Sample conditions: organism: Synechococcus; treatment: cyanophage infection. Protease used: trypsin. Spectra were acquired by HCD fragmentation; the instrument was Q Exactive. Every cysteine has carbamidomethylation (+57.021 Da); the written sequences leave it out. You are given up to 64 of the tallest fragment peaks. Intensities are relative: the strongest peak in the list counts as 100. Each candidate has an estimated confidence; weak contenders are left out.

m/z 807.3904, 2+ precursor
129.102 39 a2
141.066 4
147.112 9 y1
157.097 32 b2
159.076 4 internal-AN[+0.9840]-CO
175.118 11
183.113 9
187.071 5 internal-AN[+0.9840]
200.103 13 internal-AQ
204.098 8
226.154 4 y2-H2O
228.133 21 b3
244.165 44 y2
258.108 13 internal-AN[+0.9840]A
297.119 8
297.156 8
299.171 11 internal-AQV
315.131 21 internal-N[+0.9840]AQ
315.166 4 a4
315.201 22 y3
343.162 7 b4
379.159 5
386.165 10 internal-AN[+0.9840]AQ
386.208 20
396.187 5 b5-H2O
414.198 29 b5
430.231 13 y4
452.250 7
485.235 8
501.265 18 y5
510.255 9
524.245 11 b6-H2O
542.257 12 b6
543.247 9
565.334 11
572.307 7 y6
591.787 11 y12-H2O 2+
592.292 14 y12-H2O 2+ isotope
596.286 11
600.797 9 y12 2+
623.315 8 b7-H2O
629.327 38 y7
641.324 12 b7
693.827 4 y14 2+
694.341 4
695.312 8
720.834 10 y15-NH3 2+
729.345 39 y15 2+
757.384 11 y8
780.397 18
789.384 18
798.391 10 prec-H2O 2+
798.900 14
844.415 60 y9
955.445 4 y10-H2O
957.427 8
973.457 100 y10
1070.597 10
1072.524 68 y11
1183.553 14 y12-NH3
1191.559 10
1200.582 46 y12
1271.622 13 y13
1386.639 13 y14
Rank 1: GVAN[+0.9840]AQVESQGAADAPK - 99%
PTMs: deamidation on N4
Formula: C66H108N20O27
Intensity explained: 79%
Observed mass: 1612.766 Da
Order not fixed by the main ion series: G1-V2